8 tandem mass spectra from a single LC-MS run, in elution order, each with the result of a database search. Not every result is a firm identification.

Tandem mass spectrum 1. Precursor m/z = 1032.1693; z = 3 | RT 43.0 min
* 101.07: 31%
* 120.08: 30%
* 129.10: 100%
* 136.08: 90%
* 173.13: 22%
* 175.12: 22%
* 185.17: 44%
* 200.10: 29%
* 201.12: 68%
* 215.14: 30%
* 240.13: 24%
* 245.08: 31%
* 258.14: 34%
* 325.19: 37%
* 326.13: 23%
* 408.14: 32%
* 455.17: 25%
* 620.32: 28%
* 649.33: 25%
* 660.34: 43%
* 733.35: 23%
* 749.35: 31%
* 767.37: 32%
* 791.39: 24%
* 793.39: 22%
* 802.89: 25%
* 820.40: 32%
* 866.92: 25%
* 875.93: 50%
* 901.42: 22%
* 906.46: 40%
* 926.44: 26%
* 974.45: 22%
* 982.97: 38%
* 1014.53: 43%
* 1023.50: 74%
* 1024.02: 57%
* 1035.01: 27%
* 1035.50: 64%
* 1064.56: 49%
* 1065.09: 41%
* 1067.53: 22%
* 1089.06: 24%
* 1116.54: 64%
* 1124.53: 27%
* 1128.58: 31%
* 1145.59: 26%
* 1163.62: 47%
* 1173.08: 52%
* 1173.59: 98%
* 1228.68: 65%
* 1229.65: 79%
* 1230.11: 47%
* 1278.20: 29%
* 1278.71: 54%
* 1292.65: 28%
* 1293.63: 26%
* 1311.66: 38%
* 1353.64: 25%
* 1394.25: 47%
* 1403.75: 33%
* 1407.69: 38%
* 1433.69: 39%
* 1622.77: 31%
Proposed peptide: EVDEYILYSEGSN[Deamidated]IKEVFDIEGVDTTK at M+1
Certainty: 0.60
Other possibilities: something unlisted (confidence 0.40)
Fragment matches: y1-18 = 129.10 | y21(2+) 13C = 1173.59 | imm Y = 136.08 | a2 = 201.12 | y20(2+) = 1116.54 | y19(2+) 13C = 1035.50 | y21(2+) = 1173.08 | y18-17(2+) = 982.97 | b6 = 749.35 | imm F = 120.08 | y19(2+) = 1035.01 | b4-18 = 455.17 | b3-18 = 326.13

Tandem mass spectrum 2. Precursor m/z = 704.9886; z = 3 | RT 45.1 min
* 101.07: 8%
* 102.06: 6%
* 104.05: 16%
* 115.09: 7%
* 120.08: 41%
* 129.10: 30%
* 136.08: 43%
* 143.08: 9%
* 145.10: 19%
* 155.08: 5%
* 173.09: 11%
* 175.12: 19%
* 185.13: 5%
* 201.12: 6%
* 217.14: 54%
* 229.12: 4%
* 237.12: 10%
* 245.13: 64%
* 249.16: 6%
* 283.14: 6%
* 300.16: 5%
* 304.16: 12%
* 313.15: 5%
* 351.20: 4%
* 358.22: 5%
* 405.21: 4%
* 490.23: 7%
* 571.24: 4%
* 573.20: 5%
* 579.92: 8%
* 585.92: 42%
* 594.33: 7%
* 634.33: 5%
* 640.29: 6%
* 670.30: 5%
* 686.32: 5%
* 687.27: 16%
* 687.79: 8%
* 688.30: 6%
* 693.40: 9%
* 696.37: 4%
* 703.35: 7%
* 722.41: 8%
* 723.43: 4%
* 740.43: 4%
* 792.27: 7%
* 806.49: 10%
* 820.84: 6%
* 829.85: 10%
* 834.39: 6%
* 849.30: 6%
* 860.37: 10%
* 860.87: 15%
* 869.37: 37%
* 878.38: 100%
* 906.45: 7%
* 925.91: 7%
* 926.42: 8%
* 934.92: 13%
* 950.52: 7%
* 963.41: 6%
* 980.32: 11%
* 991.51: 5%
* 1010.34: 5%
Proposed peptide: MLIPGLDGAIMEMNVGEER, carrying a calcium ion in place of two protons (+37.947 Da) at an undetermined site
Certainty: 0.90
Fragment matches: y16(2+) = 878.38 | b2 = 245.13 | a2 = 217.14 | y16(3+) = 585.92 | y16-18(2+) = 869.37 | y1 = 175.12 | imm M = 104.05 | y17(2+) = 934.92 | y2 = 304.16 | y15(2+) = 829.85 | y4 = 490.23 | y6 = 703.35 | y17-18(2+) = 925.91 | y7 = 834.39 | imm E = 102.06 | y8 = 963.41 | y15-18(2+) = 820.84 | b3 = 358.22 | int(PG) = 155.08 | int(AI) = 185.13 | y6-17 = 686.32

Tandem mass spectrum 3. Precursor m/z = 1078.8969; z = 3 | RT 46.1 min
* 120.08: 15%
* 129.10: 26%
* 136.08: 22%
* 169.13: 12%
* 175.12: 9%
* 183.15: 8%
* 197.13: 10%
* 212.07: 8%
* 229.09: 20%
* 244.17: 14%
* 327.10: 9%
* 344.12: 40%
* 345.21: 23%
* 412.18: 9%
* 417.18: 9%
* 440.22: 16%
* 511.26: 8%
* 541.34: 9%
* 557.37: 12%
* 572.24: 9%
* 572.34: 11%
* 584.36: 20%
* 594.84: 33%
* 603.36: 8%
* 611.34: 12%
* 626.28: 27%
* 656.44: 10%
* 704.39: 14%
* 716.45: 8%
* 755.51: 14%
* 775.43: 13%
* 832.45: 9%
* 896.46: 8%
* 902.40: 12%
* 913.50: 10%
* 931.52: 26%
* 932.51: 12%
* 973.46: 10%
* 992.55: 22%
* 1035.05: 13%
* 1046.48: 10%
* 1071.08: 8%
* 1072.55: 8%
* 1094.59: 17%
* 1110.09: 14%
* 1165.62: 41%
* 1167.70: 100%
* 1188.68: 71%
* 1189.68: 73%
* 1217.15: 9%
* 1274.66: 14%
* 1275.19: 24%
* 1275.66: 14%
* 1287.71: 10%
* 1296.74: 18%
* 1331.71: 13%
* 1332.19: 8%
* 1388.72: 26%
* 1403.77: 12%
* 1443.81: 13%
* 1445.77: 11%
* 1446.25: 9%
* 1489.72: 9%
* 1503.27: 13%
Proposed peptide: VKEAIYAGVYAPLNDADFEPDSIVVLVTPK at M+1
Certainty: 0.45
Other possibilities: VKEAIYAGVYAPLN[Deamidated]DADFEPDSIVVLVTPK (confidence 0.40); something unlisted (confidence 0.15)
Fragment matches, assuming the first: y11 = 1167.70 | b11 = 1165.62 | int(PLNDAD) = 626.28 | y1-18 = 129.10 | b9 = 931.52 | y3 = 345.21 | imm Y = 136.08 | y11(2+) = 584.36 | y12 = 1296.74 | b10 = 1094.59 | int(PLND) = 440.22 | imm F = 120.08 | y7 = 755.51 | y2 = 244.17 | b6 = 704.39 | b7 = 775.43 | y13 = 1443.81 | y19(2+) = 1035.05 | y5 = 557.37 | int(PDSIVV) = 611.34 | y6 = 656.44 | b9-18 = 913.50 | b5 = 541.34 | b8 = 832.45

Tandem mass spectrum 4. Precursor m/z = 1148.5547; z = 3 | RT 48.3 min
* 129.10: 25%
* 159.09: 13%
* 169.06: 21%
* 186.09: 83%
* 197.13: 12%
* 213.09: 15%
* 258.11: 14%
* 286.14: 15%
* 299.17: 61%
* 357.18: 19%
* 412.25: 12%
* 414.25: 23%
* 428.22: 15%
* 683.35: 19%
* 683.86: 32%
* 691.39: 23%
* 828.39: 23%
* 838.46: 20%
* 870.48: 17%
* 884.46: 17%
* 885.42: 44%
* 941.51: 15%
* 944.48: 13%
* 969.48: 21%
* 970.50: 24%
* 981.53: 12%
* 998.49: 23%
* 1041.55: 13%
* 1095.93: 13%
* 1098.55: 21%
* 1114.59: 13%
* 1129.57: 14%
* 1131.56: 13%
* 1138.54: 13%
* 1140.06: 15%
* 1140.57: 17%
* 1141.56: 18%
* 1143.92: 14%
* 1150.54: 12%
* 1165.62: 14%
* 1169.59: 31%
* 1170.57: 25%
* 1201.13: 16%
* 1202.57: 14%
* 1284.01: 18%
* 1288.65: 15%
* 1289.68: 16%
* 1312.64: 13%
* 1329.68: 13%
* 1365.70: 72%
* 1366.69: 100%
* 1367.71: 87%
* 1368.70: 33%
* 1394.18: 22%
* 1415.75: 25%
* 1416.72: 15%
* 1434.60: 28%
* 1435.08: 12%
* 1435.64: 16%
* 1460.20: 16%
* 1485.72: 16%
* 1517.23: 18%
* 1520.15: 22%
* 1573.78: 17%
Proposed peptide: GQILDM[Oxidation]EQEGDMSIIKSSVPVAEMFGFAGAIR at M+1
Certainty: 0.30
Other possibilities: GQILDM[Oxidation]EQ[Deamidated]EGDMSIIKSSVPVAEMFGFAGAIR (confidence 0.30); GQILDMEQEGDM[Oxidation]SIIKSSVPVAEMFGFAGAIR at M+1 (confidence 0.30)
Fragment matches, assuming the first: b2 = 186.09 | y13 = 1365.70 | b3 = 299.17 | y13(2+) 13C = 683.86 | y11 = 1169.59 | y7 = 691.39 | b2-17 = 169.06 | y10 = 1098.55 | y8 = 838.46 | y13(2+) = 683.35 | b4 = 412.25

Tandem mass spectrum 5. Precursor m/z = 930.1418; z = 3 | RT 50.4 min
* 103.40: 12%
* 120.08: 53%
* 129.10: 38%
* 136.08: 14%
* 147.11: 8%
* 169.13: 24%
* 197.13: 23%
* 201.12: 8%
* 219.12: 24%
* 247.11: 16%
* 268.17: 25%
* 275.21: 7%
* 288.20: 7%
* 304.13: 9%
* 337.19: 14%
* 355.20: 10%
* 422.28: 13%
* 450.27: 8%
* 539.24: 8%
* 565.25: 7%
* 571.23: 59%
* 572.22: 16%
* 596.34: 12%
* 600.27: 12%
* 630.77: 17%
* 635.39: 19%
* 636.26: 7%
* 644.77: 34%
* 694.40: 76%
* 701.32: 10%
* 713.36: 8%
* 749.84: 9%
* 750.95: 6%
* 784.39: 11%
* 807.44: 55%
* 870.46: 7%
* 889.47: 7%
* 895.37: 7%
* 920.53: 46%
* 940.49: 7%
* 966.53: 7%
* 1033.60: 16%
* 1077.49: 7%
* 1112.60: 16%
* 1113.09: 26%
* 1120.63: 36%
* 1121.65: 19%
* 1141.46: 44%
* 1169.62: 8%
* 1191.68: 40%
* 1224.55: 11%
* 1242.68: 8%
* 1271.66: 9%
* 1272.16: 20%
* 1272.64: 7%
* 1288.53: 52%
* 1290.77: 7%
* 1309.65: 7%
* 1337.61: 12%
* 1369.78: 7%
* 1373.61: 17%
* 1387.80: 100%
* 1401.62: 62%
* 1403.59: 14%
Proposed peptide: M[Oxidation]VGFNPDNIDFIPVASLLGDNVFKK + a sodium ion in place of a proton (+21.982 Da) (site open)
Certainty: 0.90
Fragment matches: y13 = 1387.80 | y13(2+) = 694.40 | b12 = 1401.62 | y7 = 807.44 | imm F = 120.08 | b11 = 1288.53 | y8 = 920.53 | b10 = 1141.46 | y11 = 1191.68 | y1-18 = 129.10 | y10 = 1120.63 | y20(2+) 13C = 1113.09 | int(PVA) = 268.17 | int(PV-28) = 169.13 | a2 = 219.12 | int(PV) = 197.13 | y23(2+) 13C = 1272.16 | y5 = 635.39 | b2 = 247.11 | y20(2+) = 1112.60 | y9 = 1033.60 | y3 = 422.28 | b12-64 = 1337.61 | y11(2+) = 596.34 | int(PVAS) = 355.20 | y23(2+) = 1271.66 | b3 = 304.13 | int(SL) = 201.12 | y21(2+) = 1169.62 | y1 = 147.11 | b5 = 565.25 | y2 = 275.21 | y13-18 = 1369.78 | y14(2+) = 750.95

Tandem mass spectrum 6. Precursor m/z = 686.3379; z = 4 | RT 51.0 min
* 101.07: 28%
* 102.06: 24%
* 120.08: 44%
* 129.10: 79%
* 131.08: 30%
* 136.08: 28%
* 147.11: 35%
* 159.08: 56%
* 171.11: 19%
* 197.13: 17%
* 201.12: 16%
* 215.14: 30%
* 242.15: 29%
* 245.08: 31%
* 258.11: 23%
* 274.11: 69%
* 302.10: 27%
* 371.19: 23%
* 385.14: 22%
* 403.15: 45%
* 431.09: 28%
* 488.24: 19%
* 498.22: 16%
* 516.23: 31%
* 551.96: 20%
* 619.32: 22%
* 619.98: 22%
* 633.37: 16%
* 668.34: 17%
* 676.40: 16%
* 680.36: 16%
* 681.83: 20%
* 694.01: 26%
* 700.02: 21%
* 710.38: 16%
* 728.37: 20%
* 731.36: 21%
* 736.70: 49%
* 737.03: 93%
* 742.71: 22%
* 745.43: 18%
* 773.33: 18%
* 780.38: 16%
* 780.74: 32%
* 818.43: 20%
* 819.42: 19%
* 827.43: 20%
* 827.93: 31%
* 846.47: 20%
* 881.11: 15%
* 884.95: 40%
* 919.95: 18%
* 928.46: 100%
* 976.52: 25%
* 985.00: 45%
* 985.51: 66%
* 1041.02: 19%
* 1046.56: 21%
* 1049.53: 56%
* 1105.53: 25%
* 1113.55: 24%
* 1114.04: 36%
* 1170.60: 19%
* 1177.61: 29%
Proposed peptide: TGDELQELSDSFNKMAENVKNLMK at M+1
Certainty: 0.99
Fragment matches: y16(2+) = 928.46 | y1-18 = 129.10 | b3 = 274.11 | b2 = 159.08 | y18(2+) = 1049.53 | y17(2+) = 985.00 | b4 = 403.15 | imm F = 120.08 | y15(2+) = 884.95 | y19(2+) 13C = 1114.04 | y1 = 147.11 | int(DE) = 245.08 | y14(2+) 13C = 827.93 | b5 = 516.23 | a2 = 131.08 | int(LQ) = 242.15 | y10 = 1177.61 | imm Q = 101.07 | int(GDE) = 302.10 | y19(2+) = 1113.55 | imm E = 102.06 | int(QE) = 258.11 | int(ELQ) = 371.19 | y16(3+) = 619.32 | y19(3+) = 742.71 | b4-18 = 385.14 | y18(3+) = 700.02 | y9 = 1046.56 | precursor-17(4+) = 681.83 | y14-18(2+) = 818.43 | y7 = 846.47 | y14(3+) = 551.96 | y14(2+) = 827.43 | a5 = 488.24 | y18-17(2+) = 1041.02 | y16-17(2+) = 919.95 | b7 = 773.33 | y12(2+) = 710.38 | y5 = 633.37 | b5-18 = 498.22 | int(LS) = 201.12 | y20(3+) = 780.38

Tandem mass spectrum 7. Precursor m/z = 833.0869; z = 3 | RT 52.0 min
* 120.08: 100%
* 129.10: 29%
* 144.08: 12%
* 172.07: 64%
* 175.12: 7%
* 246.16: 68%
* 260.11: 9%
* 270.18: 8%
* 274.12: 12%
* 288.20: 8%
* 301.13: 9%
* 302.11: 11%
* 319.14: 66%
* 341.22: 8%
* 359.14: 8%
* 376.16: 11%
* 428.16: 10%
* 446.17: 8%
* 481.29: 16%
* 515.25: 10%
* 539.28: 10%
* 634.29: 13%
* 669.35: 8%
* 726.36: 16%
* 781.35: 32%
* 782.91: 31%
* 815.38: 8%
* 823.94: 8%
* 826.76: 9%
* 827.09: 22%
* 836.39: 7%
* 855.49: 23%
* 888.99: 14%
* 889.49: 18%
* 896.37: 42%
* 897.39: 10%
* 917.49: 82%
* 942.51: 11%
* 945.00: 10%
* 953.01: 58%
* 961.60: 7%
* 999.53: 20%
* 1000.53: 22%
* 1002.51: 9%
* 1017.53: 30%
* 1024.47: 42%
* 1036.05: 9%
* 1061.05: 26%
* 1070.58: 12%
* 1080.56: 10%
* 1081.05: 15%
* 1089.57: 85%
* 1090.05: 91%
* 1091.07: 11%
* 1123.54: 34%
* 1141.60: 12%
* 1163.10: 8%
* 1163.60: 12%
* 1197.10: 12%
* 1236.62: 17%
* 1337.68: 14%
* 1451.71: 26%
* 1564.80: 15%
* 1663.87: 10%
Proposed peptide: NGFGSEAGIVLNTLVKDFGSEDAR at M+1
Certainty: 0.99
Fragment matches: imm F = 120.08 | y21(2+) = 1089.57 | y17(2+) = 917.49 | y2 = 246.16 | b3 = 319.14 | b2 = 172.07 | y18(2+) = 953.01 | y9 = 1024.47 | y8 = 896.37 | y10 = 1123.54 | y7 = 781.35 | y14(2+) = 782.91 | y19(2+) = 1017.53 | y20(2+) = 1061.05 | y13 = 1451.71 | precursor-17(3+) = 827.09 | y16(2+) 13C = 889.49 | y11 = 1236.62 | y13(2+) = 726.36 | y21-17(2+) = 1081.05 | y14 = 1564.80 | y16(2+) = 888.99 | y12 = 1337.68 | y6 = 634.29 | y22(2+) 13C = 1163.60 | a2 = 144.08 | b4 = 376.16 | b3-17 = 302.11 | y15 = 1663.87 | y21-18(2+) = 1080.56 | b3-18 = 301.13 | precursor-18(3+) = 826.76 | b4-17 = 359.14 | b5-17 = 446.17 | y12(2+) = 669.35 | y22(2+) = 1163.10 | int(AGIV) = 341.22 | int(GIV) = 270.18 | b9-18 = 815.38 | y1 = 175.12

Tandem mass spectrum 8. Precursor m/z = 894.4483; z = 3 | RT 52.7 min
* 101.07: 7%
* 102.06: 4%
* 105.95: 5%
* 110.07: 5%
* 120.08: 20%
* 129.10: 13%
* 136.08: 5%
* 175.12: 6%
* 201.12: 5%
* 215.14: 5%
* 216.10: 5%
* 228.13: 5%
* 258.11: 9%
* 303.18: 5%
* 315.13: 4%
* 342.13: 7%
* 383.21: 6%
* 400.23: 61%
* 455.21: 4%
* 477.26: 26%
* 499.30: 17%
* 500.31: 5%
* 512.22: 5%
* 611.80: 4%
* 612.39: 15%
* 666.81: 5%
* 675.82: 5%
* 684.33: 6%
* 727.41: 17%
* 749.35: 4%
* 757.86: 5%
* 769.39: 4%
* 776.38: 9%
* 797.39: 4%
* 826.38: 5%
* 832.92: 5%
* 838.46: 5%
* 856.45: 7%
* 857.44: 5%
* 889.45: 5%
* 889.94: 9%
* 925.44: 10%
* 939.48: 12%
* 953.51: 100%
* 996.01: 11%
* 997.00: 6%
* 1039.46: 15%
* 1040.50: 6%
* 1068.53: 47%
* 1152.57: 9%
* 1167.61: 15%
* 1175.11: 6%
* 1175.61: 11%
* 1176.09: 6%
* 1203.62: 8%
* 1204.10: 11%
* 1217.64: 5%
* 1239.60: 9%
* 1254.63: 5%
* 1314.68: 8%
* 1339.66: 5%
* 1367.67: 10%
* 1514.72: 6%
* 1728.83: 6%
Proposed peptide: no confident match

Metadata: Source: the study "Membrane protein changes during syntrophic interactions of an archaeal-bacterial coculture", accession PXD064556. Species in the dataset: Nitratidesulfovibrio vulgaris str. Hildenborough and Methanococcus maripaludis S2. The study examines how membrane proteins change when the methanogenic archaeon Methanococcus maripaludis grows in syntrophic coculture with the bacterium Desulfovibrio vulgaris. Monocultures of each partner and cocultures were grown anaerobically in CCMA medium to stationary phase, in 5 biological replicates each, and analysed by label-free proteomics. Sample details: treatment: monoculture; material: whole cells; medium: CCMA medium, anaerobic, 37 °C; time: stationary phase. The proteins underwent trypsin digestion. The mass spectrometer used was Orbitrap Exploris 480, with HCD as the fragmentation method.